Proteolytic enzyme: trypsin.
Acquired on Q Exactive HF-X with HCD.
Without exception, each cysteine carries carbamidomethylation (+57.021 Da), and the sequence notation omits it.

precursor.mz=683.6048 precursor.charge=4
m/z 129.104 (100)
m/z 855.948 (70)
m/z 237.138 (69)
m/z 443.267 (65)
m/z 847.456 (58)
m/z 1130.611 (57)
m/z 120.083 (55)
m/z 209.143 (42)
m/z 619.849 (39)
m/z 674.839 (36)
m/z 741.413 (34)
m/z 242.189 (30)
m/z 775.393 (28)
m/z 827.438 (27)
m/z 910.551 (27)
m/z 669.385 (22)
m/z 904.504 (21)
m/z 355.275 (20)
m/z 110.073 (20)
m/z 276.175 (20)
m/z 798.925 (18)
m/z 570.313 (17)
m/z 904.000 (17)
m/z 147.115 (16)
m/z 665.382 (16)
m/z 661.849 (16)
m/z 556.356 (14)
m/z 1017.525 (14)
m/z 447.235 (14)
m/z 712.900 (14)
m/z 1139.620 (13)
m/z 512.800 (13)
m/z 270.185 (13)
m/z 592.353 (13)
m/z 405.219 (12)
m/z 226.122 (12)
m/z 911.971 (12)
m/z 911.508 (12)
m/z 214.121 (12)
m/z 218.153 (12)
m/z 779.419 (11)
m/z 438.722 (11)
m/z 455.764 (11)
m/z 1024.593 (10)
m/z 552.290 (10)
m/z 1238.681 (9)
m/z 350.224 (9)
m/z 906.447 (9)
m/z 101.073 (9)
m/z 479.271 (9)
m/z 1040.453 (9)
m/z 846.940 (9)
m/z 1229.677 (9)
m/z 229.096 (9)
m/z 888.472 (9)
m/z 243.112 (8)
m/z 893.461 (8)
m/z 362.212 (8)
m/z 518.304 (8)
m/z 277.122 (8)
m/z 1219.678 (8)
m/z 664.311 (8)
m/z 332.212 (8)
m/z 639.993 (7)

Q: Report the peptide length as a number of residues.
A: Residues: 25.

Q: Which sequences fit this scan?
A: FKEFLNNQGGDGSVVDNPEKLPQAK
Est. probability: 99%

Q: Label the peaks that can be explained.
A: 129.104 [y(1)-H2O+], 855.948 [y(17)++], 443.267 [y(4)+], 120.083 [imm F], 619.849 [y(11)++], 741.413 [y(14)++], 242.189 [int(KL)], 827.438 [y(16)++], 910.551 [y(8)+], 669.385 [y(12)++], 276.175 [b(2)+], 798.925 [y(15)++], 570.313 [y(10)++], 147.115 [y(1)+], 556.356 [y(5)+], 447.235 [b(7)++], 712.900 [y(13)++], 1139.620 [y(10)+], 512.800 [y(9)++], 405.219 [b(3)+], 226.122 [int(PQ)], 218.153 [y(2)+], 779.419 [b(6)+], 438.722 [b(7)-NH3++], 1024.593 [y(9)+], 552.290 [b(4)+], 1238.681 [y(11)+], 101.073 [imm Q], 846.940 [y(17)-H2O++], 229.096 [int(NN)], 243.112 [int(NQ)], 893.461 [b(7)+], 518.304 [int(KEFL)], 277.122 [int(EF)]
Further peaks fit a co-eluting peptide: HVIEIPLSDSEK (2+), giving 237.138 [b(2)+], 350.224 [b(3)+], 479.271 [b(4)+], 592.353 [b(5)+], 775.393 [y(7)+], 1017.525 [y(9)+], 1130.611 [y(10)+], 1229.677 [y(11)+]